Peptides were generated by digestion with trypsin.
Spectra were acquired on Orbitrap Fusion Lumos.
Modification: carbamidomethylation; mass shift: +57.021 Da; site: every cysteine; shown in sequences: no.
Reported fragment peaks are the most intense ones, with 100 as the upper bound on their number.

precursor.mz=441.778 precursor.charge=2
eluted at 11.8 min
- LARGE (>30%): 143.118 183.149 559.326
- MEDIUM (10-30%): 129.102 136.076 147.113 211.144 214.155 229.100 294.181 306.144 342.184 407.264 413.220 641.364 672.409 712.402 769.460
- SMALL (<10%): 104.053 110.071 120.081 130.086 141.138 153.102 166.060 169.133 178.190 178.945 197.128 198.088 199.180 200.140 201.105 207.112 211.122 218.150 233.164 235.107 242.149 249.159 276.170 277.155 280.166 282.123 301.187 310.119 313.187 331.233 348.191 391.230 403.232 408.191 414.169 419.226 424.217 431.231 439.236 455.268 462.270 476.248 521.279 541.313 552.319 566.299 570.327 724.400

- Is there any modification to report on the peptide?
  Nope.

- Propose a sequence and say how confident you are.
  LPIPMIAK
Estimated confidence: 0.99
Also possible: none close

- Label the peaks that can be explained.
  104.05 = M immonium, 129.10 = y1-H2O+, 130.09 = y1-NH3+, 147.11 = y1+, 183.15 = a2+, 200.14 = y2-H2O+, 211.14 = b2+, 218.15 = y2+, 280.17 = y5++, 331.23 = y3+, 342.18 = IPM internal, 413.22 = PMIA internal, 439.24 = PIPM internal, 455.27 = IPMI internal, 462.27 = y4+, 552.32 = b5+, 559.33 = y5+, 672.41 = y6+, 769.46 = y7+

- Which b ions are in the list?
  b2 and b5.

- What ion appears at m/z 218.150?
  m/z 218.150 represents y2+, namely the last 2 residues (AK), charge 1+.

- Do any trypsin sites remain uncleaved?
  No site was missed.

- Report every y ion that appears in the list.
  y1, y2, y3, y4, y5, y6 and y7.